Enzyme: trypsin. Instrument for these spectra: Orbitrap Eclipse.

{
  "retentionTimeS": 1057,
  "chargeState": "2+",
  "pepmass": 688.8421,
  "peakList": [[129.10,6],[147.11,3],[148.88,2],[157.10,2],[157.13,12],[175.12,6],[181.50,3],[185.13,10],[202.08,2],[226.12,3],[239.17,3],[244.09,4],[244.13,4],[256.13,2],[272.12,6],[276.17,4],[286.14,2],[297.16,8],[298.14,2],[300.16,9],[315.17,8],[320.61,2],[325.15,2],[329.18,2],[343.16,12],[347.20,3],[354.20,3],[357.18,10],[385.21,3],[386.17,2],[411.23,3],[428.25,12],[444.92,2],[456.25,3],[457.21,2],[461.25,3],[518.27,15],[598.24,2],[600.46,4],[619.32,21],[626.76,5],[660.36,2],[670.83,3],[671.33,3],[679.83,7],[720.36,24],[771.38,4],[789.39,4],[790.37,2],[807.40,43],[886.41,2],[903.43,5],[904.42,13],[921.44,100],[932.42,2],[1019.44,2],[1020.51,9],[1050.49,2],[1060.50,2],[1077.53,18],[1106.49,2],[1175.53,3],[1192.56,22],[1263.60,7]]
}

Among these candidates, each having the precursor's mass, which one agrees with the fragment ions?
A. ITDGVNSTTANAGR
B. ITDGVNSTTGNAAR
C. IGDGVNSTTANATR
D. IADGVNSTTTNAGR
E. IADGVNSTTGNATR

Best fit: E
How many b and y ions match? 2 for A, 3 for B, 7 for C, 14 for D and 17 for E.

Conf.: firm, 99%
Peak labels:
- 175.12: y1
- 276.17: y2
- 347.20: y3
- 461.25: y4
- 518.27: y5
- 619.32: y6
- 720.36: y7
- 807.40: y8
- 921.44: y9
- 1020.51: y10
- 1077.53: y11
- 1192.56: y12
- 1263.60: y13
- 185.13: b2
- 300.16: b3
- 357.18: b4
- 456.25: b5
- 789.39: y8-H2O
- 790.37: y8-NH3
- 903.43: y9-H2O
- 904.42: y9-NH3
- 1060.50: y11-NH3
- 1175.53: y12-NH3
- 157.13: a2
- 329.18: a4
- 428.25: a5
- 679.83: parent-H2O 2+
- 129.10: int(GV-CO)
- 157.10: int(GV)
- 202.08: int(NS)
- 244.09: int(ADG)
- 272.12: int(DGV)
- 343.16: int(ADGV)
- 386.17: int(DGVN)